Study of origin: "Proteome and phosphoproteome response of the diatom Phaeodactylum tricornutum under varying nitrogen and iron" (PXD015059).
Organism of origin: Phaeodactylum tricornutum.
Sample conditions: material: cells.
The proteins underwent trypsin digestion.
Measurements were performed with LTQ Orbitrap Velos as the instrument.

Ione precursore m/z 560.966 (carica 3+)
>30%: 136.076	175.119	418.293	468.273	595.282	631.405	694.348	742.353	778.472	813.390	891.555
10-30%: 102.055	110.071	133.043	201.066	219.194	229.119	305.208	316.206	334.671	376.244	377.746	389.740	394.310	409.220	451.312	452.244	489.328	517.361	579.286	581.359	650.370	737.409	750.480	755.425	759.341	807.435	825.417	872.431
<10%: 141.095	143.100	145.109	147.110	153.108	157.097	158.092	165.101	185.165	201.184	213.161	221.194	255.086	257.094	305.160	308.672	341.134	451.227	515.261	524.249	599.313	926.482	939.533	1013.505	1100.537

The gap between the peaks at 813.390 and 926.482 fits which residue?
The match is leucine or isoleucine (L/I): gap 113.092, residue mass 113.084.

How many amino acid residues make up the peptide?
Residue count: 11.

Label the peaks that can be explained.
102.06: Imm-E, 136.08: Imm-Y, 158.09: y1-NH3, 175.12: y1, 451.23: y3, 468.27: b1, 579.29: y4, 581.36: b2, 737.41: b4-H2O, 742.35: y5, 755.43: b4, 813.39: y6, 926.48: y7, 1013.51: y8, 1100.54: y9

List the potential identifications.
1. [+304.2054]-YLSSLAYQFER	99%

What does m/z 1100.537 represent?
m/z 1100.537 is labelled y9, which refers to the last 9 residues (SSLAYQFER), charge 1+.

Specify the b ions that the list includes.
b1, b2 and b4.